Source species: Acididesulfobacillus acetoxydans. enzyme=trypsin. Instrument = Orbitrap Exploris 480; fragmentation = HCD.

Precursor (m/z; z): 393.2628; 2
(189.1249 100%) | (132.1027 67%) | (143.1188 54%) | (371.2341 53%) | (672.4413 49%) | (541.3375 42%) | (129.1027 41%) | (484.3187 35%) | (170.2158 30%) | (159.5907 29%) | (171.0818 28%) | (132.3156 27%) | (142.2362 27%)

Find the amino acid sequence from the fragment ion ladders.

At charge 2+, a precursor m/z of 393.2628 gives a neutral mass of 784.511 Da.

y ladder (C-terminus first), start = water + proton (19.018):
y1 132.1027: +113.0849 = L/I
y2 189.1249: +57.0222 = G
y? 672.4413: +483.3164 = an unassigned stretch
From: last y ion; to: whole peptide (MH+); difference: 113.08 = L/I

b ions, from the N-terminus, starting at a proton (1.007):
b? 371.2341: +370.2268 = an unassigned stretch
b? 484.3187: +113.0846 = L/I
From the final b ion to the full peptide (MH+, water subtracted): 283.19 = an unassigned stretch

b 371.2341 plus y 672.4413 differs from the neutral mass plus two protons by 257.15 = a mass that would fit E + K, or R + T
b 484.3187 plus y 189.1249 differs from the neutral mass plus two protons by 113.08 = L/I

Result: L[gap 257.15]LLGL, incomplete where a mass is shown. Read L as L or I.

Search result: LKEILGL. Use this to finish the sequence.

KE accounts for the 257.15 gap (calc. 257.138).
Its calculated mass is 784.506 Da, and the precursor gives 784.511.

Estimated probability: 99%
Assigned peaks: 132.10 is y1+ | 189.12 is y2+ | 371.23 is b3+ | 484.32 is b4+ | 672.44 is y6+